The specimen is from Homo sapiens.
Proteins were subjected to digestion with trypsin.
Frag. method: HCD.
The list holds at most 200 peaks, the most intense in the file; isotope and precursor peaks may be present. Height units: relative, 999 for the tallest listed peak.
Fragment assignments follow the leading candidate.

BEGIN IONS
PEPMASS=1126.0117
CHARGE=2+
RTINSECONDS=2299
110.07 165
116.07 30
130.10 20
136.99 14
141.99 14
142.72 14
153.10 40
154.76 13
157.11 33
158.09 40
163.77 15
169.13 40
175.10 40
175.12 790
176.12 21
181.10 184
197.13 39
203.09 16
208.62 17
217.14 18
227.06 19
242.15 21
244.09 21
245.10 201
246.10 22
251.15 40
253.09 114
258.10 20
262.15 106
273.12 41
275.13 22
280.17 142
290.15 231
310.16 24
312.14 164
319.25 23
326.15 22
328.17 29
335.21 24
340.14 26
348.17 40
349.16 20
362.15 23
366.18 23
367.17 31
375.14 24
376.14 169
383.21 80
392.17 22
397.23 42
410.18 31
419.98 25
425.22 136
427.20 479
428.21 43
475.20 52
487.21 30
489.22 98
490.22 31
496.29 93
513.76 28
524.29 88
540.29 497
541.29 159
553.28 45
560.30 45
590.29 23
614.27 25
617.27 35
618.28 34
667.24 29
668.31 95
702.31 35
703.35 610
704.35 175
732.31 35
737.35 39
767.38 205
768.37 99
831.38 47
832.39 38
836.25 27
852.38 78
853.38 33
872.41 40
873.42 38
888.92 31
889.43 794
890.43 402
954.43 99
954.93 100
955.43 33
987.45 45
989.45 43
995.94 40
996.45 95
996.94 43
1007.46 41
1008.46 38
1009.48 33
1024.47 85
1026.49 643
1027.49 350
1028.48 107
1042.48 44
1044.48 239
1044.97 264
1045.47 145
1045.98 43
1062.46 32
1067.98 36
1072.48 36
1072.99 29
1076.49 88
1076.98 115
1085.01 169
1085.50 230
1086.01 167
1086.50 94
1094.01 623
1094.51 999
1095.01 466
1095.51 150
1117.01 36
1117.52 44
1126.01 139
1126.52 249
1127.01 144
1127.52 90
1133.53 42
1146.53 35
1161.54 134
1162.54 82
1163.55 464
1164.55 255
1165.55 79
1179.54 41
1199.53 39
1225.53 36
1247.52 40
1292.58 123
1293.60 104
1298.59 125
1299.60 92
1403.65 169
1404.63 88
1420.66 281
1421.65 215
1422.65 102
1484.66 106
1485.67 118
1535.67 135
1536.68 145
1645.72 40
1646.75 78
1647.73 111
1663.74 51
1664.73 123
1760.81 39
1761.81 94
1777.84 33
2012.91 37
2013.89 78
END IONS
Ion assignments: [(110.07, "imm(H)"), (157.11, "y1-H2O"), (158.09, "y1-NH3"), (169.13, "a2"), (175.12, "y1"), (176.12, "y1 M+1"), (197.13, "b2"), (242.15, "internal LQ"), (244.09, "internal QD"), (251.15, "internal LH"), (253.09, "internal HD"), (273.12, "y2-NH3"), (275.13, "internal HH"), (290.15, "y2"), (310.16, "b3-H2O"), (328.17, "b3"), (366.18, "internal LHD"), (376.14, "internal PMM[Oxidation]"), (392.17, "internal MM[Oxidation]L"), (410.18, "y3-NH3"), (427.20, "y3"), (428.21, "y3 M+1"), (475.20, "b4"), (487.21, "internal HWY"), (489.22, "internal PMM[Oxidation]L"), (490.22, "internal PMM[Oxidation]L M+1"), (524.29, "b5-CH4SO"), (540.29, "y4"), (541.29, "y4 M+1"), (702.31, "y10-NH3 2+"), (703.35, "y5"), (704.35, "y5 M+1"), (732.31, "internal PMM[Oxidation]LQD"), (767.38, "b7-CH4SO"), (831.38, "b7"), (832.39, "b7 M+1"), (872.41, "y6-NH3"), (873.42, "y6-NH3 M+1"), (888.92, "y13 2+"), (889.43, "y6"), (890.43, "y6 M+1"), (1024.47, "b9-CH4SO"), (1026.49, "y7"), (1027.49, "y7 M+1"), (1044.48, "y16-CH4SO 2+"), (1067.98, "y16-NH3 2+"), (1076.49, "y16 2+"), (1094.01, "parent-CH4SO 2+"), (1094.51, "parent-CH4SO 2+ M+1"), (1095.01, "parent-CH4SO 2+ M+2"), (1095.51, "parent-CH4SO 2+ M+3"), (1117.01, "parent-H2O 2+"), (1117.52, "parent-H2O 2+ M+1"), (1126.01, "parent 2+"), (1126.52, "parent 2+ M+1"), (1146.53, "y8-NH3"), (1161.54, "b10-CH4SO"), (1162.54, "b10-CH4SO M+1"), (1163.55, "y8"), (1164.55, "y8 M+1"), (1225.53, "b10"), (1292.58, "y9"), (1298.59, "b11-CH4SO"), (1299.60, "b11-CH4SO M+1"), (1420.66, "y10"), (1535.67, "y11"), (1536.68, "y11 M+1"), (1645.72, "y12-H2O"), (1647.73, "b13-CH4SO"), (1663.74, "y12"), (2012.91, "b16-CH4SO")]
Assignment: VPMM[Oxidation]LQDQEHHWYLHDR
ID confidence: tentative, 50%
Close rivals: VPM[Oxidation]MLQDQEHHWYLHDR, tentative, 45%
Same sequence; the site is what is uncertain.
Protein: Kallistatin (SERPINA4, P29622)
Taxon: Homo sapiens
Observed mass: 2250.009 Da